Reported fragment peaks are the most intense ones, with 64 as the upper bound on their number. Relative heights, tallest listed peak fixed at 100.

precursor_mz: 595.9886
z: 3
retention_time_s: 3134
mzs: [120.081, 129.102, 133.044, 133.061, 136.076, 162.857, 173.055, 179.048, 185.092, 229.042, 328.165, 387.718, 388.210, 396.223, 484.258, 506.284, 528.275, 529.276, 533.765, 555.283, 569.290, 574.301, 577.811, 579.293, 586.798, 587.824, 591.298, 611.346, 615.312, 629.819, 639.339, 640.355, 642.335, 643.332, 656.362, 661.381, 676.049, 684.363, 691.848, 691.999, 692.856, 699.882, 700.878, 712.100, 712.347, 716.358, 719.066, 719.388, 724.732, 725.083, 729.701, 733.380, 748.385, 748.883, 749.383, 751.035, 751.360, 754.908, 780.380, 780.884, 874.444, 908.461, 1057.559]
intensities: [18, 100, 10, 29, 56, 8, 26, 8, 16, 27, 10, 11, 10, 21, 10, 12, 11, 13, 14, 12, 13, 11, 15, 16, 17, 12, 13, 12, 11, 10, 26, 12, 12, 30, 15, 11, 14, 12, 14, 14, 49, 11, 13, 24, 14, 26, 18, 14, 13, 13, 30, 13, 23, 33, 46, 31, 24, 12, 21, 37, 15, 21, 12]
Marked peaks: y1 (133.06), y2-17 (173.06), b9(2+) (529.28), b10-17(2+) (569.29), b10(2+) (577.81), y6-17 (615.31), b11(2+) (643.33), b12-17(2+) (684.36), b12(2+) (692.86), b9 (1057.56)
Likeliest peptide: KRVKDSEDVPMVLVGN
Reliability: 0.90
Other possibilities: none found
Bond coverage: 5 of 15 | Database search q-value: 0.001 | From protein: GTPase KRas (KRAS, P01116) | Position in protein: 101-116 | Order not fixed by the main ion series: K1-V9, L13-G15

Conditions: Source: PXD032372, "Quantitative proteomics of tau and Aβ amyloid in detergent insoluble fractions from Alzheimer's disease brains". Derived from Homo sapiens. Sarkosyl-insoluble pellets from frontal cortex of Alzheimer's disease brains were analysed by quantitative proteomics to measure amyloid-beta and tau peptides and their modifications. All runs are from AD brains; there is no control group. Experimental condition: material: frontal cortex; clinical group: Alzheimer's disease. Digestion enzyme: Lys-N. Fragmentation by HCD; spectra measured on Orbitrap Eclipse.